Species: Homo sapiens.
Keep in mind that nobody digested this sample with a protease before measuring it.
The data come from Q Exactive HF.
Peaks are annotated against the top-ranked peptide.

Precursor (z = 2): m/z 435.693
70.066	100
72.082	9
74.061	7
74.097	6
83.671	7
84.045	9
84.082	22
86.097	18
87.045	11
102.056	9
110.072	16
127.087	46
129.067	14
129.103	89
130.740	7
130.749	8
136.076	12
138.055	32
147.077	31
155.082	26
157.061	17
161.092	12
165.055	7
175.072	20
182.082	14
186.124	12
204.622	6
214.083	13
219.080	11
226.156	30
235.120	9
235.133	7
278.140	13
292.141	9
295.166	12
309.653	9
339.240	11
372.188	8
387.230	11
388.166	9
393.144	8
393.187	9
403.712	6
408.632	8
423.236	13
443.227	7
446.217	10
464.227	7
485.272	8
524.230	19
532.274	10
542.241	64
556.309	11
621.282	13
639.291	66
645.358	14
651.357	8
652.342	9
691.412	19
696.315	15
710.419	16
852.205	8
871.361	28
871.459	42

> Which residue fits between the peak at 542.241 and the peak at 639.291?
Delta = 97.050; match: proline (P) (residue mass 97.053).

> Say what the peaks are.
- imm. P, 70.066
- y6, 639.291
- y5, 542.241
- a2, 147.077
- b2, 175.072
- y5-18, 524.230
- b2-18, 157.061
- imm. H, 110.072
- y7, 696.315
- b3-18, 214.083
- y6-18, 621.282
- internal PGH, 292.141
- y3, 388.166
- internal PGHT, 393.187
- imm. T, 74.061

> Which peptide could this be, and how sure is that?
* SSGPPGHTM (confident)

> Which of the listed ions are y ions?
y3, y5, y6 and y7.